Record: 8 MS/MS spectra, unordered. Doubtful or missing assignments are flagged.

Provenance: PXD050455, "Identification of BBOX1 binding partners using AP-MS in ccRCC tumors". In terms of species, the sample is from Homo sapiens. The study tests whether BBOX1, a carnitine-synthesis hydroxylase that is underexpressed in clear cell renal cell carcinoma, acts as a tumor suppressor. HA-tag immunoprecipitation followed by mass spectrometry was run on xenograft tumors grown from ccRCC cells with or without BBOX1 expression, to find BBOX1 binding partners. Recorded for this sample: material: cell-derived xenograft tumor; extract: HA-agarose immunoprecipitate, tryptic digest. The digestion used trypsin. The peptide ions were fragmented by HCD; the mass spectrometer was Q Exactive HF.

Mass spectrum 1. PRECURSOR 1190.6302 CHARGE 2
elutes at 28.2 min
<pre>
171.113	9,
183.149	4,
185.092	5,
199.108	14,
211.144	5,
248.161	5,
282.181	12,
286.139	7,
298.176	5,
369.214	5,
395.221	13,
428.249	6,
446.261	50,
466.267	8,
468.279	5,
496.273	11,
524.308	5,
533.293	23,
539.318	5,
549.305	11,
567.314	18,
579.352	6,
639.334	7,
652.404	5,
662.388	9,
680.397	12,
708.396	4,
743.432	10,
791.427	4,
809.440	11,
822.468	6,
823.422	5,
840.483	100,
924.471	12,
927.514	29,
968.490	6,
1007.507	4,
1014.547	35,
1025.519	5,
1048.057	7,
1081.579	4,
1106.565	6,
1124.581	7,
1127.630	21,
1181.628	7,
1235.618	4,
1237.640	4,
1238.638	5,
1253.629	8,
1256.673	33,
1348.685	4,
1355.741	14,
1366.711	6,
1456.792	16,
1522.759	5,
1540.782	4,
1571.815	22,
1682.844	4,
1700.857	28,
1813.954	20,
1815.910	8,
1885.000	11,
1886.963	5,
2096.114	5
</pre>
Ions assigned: 840.483: y8, 446.261: y4, 1014.547: y10, 927.514: y9, 533.293: y5, 199.108: b2, 496.273: b5, 743.432: y7, 171.113: a2, 286.139: b3, 1181.628: prec-18^2, 1048.057: y20^2, 822.468: y8-18, 1366.711: b13, 428.249: y4-18, 248.161: y2, 468.279: a5, 1522.759: b15-18, 185.092: internal PS, 298.176: internal SPL, 211.144: internal PL, 1540.782: b15, 183.149: internal PL-28
Interpretation: TPSPLVLEGTIEQ[Deamidated]SSPPLSPTTK - 0.20; else TPSPLVLEGTEIQ[Deamidated]SSPPLSPTTK - 0.15
The peaks leave doubt about the order of one residue pair.

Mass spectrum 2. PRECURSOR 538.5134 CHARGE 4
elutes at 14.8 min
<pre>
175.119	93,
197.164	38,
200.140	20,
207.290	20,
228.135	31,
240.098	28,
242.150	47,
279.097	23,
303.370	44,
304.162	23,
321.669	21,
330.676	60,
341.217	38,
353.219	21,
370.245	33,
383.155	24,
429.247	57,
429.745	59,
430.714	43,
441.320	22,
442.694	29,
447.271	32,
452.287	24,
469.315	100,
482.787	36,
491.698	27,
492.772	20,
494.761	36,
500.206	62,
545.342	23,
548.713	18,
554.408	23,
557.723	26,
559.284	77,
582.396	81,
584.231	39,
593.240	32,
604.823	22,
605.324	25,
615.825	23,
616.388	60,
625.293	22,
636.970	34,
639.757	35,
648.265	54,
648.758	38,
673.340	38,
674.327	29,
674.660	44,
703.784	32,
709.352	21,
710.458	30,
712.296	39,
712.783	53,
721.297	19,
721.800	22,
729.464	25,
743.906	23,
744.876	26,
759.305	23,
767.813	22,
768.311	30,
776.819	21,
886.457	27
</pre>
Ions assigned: 469.315: b4, 175.119: y1, 582.396: b5, 500.206: y8^2, 330.676: y5^2, 648.265: y11-18^2, 712.783: y12-17^2, 242.150: internal IQ, 430.714: y7^2, 584.231: y10-18^2, 712.296: y12-18^2, 341.217: internal IQV, 648.758: y11-17^2, 370.245: b3, 593.240: y10^2, 228.135: internal QV, 710.458: b6, 491.698: y8-17^2, 557.723: y9^2, 452.287: b4-17, 304.162: y2, 721.800: y12^2+i, 441.320: a4, 353.219: b3-17, 776.819: y13-17^2, 321.669: y5-18^2, 200.140: internal QV-28, 721.297: y12^2, 548.713: y9-18^2
Interpretation: KIQVLQQQADDAEERAER plus an aluminium ion in place of three protons (+23.958 Da), site not determined - 0.90

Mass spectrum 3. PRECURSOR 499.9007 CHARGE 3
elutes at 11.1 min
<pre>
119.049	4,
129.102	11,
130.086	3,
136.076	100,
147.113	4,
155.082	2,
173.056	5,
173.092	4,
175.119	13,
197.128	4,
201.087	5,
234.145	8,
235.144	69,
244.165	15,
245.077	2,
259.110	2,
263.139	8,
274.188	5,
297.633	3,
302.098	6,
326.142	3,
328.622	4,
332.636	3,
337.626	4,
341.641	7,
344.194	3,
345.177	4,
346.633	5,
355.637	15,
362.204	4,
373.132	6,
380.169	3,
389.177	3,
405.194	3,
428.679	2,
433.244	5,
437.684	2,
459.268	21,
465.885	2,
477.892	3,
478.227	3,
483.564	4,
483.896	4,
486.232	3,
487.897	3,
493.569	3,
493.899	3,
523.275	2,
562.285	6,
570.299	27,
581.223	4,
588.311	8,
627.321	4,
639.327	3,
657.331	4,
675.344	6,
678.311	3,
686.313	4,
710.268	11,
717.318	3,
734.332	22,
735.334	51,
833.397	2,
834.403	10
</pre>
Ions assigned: 570.299: y5-18, 459.268: y4, 355.637: b6^2, 175.119: y1, 710.268: b6, 588.311: y5, 675.344: y6, 346.633: b6-18^2, 274.188: y2, 201.087: b2, 657.331: y6-18, 581.223: b5, 173.092: a2, 493.899: prec-18^3
Interpretation: AEERAELSEGQVR with an aluminium ion in place of three protons (+23.958 Da); the site is not settled - 0.90

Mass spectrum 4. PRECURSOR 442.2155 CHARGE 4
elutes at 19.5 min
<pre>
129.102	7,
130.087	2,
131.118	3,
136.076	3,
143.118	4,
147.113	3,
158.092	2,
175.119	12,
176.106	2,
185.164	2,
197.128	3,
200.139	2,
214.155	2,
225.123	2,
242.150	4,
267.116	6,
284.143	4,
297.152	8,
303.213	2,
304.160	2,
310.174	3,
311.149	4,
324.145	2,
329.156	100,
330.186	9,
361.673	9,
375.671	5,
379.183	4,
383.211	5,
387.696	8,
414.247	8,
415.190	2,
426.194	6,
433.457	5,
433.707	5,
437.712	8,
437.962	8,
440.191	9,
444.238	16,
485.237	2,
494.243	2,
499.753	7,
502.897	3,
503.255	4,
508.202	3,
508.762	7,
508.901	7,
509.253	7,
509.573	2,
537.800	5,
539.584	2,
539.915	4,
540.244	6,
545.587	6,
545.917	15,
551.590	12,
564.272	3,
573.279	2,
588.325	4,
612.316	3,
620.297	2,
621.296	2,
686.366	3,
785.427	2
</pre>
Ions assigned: 444.238: y7^2, 551.590: y13^3, 175.119: y1, 330.186: y5^2, 437.962: prec-17^4, 437.712: prec-18^4, 387.696: y6^2, 499.753: y8-18^2, 508.901: y12^3, 508.762: y8^2, 503.255: y4, 242.150: b2, 379.183: y6-17^2, 564.272: y9-18^2, 621.296: b5, 214.155: a2, 158.092: y1-17, 225.123: b2-17, 304.160: y2, 415.190: y3-17, 573.279: y9^2
Interpretation: IQLVEEELDRAQER and a calcium ion in place of two protons (+37.947 Da), position not fixed by the fragments - 0.90

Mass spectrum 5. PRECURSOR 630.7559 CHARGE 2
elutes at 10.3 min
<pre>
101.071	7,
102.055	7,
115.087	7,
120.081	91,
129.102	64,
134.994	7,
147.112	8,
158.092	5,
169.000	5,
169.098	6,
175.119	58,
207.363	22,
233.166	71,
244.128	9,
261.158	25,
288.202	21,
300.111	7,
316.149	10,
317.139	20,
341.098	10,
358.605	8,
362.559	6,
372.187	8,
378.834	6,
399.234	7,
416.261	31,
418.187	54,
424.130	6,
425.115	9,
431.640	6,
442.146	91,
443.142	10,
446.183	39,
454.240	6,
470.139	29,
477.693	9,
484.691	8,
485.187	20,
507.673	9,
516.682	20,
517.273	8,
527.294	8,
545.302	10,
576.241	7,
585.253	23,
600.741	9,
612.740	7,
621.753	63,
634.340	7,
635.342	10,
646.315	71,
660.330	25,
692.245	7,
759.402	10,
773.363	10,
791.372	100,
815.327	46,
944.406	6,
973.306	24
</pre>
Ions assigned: 791.372: y6, 442.146: a3, 621.753: prec-18^2, 175.119: y1, 416.261: y3, 470.139: b3, 660.330: y5, 973.306: b7, 288.202: y2, 317.139: b2, 773.363: y6-18, 545.302: y4, 358.605: b5^2, 527.294: y4-18, 101.071: immonium Q, 399.234: y3-17, 300.111: b2-17, 102.055: immonium E, 158.092: y1-17
Interpretation: C[Carbamidomethyl]REMDEQIR + an aluminium ion in place of three protons (+23.958 Da) (site open) - 0.90

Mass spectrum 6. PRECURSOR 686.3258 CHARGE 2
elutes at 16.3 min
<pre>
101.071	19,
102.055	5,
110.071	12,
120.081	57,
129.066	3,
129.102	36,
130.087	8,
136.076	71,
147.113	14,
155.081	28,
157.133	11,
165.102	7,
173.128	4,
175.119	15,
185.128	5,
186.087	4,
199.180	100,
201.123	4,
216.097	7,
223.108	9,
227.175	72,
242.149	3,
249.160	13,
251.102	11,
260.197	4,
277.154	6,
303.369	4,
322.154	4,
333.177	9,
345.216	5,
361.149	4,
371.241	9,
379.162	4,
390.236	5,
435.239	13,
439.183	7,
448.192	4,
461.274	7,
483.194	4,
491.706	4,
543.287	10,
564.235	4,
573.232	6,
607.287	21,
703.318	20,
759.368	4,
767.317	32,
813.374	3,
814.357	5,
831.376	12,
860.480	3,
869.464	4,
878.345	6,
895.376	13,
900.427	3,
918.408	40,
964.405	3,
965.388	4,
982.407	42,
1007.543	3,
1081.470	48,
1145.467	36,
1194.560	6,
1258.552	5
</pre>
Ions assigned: -
Interpretation: unassigned

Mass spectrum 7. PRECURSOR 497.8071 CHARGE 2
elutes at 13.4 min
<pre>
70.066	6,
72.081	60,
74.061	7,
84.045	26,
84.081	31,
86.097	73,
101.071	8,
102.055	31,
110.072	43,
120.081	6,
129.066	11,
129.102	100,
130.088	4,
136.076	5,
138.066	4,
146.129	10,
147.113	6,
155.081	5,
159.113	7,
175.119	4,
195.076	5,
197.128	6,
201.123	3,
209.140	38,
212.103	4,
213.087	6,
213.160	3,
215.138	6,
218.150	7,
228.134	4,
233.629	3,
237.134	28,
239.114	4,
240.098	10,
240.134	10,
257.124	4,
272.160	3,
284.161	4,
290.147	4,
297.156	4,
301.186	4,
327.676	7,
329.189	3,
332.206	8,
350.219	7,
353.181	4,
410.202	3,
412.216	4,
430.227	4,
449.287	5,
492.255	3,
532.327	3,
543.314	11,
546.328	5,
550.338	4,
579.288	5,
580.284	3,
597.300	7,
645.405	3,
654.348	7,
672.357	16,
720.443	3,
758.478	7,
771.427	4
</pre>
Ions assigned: -
Interpretation: unidentified

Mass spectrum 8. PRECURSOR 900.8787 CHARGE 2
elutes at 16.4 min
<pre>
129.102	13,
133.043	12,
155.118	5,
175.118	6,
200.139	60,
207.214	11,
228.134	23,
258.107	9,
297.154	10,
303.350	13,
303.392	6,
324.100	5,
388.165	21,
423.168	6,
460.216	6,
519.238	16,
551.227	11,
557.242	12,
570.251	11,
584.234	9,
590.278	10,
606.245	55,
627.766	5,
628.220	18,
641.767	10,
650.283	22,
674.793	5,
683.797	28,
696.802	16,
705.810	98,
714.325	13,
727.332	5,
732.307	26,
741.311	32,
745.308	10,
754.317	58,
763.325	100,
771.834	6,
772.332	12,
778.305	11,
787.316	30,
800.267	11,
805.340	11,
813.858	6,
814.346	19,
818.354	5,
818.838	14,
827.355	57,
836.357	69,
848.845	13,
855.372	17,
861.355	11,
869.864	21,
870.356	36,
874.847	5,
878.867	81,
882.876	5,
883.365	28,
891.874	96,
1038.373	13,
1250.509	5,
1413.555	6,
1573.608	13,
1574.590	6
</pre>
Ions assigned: 763.325: b13^2, 705.810: b12^2, 891.874: prec-18^2, 200.139: a2, 754.317: b13-18^2, 827.355: b14^2, 606.245: b10^2, 787.316: y13^2, 228.134: b2, 388.165: b3, 696.802: b12-18^2, 519.238: y4, 818.838: b14-17^2, 1038.373: y9, 1573.608: y13, 133.043: immonium C(cam), 551.227: b4, 778.305: y13-18^2, 800.267: y7, 641.767: b11^2, 590.278: y5, 258.107: y2-18, 423.168: internal C[Carbamidomethyl]YV, 818.354: b14-18^2, 324.100: internal C[Carbamidomethyl]Y
Interpretation: NIC[Carbamidomethyl]YVITHGDAKDQE plus a calcium ion in place of two protons (+37.947 Da), site not determined - 0.90
From protein: Myosin regulatory light chain 11 (MYL11, Q96A32)